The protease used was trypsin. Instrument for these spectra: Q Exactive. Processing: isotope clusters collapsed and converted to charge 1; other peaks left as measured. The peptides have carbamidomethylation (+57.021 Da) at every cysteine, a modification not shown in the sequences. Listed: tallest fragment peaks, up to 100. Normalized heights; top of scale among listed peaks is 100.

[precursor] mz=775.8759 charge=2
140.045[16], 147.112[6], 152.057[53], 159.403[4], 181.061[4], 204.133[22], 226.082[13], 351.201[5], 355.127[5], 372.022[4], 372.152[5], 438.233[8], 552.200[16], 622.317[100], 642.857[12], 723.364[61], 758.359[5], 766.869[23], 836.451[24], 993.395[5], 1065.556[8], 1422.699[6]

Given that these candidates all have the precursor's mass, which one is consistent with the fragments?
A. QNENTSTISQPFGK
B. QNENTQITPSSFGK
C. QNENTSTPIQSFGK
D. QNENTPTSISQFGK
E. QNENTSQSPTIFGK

B = QNENTQITPSSFGK. Ion matches (b and y): 6 for A, 9 for B, 7 for C, 6 for D and 6 for E.

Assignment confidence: 99%
Assignments: 147.112 = y1 | 204.133 = y2 | 351.201 = y3 | 438.233 = y4 | 622.317 = y6 | 723.364 = y7 | 836.451 = y8 | 1065.556 = y10 | 372.152 = b3 | 226.082 = b2-NH3 | 355.127 = b3-NH3 | 766.869 = parent-H2O++